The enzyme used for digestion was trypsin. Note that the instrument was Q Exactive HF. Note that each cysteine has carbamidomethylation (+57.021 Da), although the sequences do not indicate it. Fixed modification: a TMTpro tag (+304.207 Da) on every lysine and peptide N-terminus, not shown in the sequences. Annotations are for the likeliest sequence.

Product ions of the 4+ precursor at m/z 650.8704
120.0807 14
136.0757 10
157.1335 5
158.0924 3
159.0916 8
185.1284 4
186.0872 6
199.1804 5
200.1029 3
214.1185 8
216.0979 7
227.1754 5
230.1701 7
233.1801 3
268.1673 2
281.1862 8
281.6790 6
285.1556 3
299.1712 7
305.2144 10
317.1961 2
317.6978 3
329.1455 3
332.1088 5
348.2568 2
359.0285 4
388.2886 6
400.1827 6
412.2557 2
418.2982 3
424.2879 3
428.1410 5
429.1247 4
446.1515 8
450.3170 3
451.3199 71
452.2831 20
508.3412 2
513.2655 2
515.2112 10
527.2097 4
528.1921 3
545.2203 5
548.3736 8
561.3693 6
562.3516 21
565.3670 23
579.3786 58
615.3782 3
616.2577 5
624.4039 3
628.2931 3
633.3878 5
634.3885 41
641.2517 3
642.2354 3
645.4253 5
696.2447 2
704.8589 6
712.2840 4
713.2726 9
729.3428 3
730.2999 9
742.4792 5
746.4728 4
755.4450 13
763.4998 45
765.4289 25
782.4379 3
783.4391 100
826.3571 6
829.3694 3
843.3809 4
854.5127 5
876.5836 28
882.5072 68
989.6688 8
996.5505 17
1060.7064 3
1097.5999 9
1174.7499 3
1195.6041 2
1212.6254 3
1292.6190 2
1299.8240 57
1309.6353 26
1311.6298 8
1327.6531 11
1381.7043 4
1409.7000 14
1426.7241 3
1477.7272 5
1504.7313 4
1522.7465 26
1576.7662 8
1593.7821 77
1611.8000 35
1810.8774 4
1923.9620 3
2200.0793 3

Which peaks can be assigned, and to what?
451.3199 y1+
579.3786 y2+
763.4998 y4+
876.5836 y5+
989.6688 y6+
1060.7064 y7+
1174.7499 y8+
452.2831 b1+
565.3670 b2+
783.4391 b4+
882.5072 b5+
996.5505 b6+
1097.5999 b7+
1212.6254 b8+
1327.6531 b9+
1426.7241 b10+
1611.8000 b12+
561.3693 y2-H2O+
562.3516 y2-NH3+
281.6790 y2-NH3++
633.3878 y3-NH3+
317.1961 y3-NH3++
746.4728 y4-NH3+
634.3885 b3-H2O+
765.4289 b4-H2O+
1195.6041 b8-NH3+
1309.6353 b9-H2O+
1409.7000 b10-NH3+
1522.7465 b11-H2O+
1593.7821 b12-H2O+
424.2879 a1+
624.4039 a3+
755.4450 a4+
854.5127 a5+
157.1335 int(AI-CO)
158.0924 int(NA-CO)
185.1284 int(AI)
186.0872 int(NA)
199.1804 int(II-CO)
200.1029 int(AQ)
214.1185 int(VN)
216.0979 int(NT)
227.1754 int(II)
285.1556 int(VNA)
299.1712 int(NAI)
329.1455 int(DVN)
332.1088 int(TDD)
400.1827 int(DVNA)
412.2557 int(NAII)
446.1515 int(NTDD)
120.0807 imm(F)
305.2144 intact tag

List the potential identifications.
FLSMVNTDDVNAIILAQK (confident)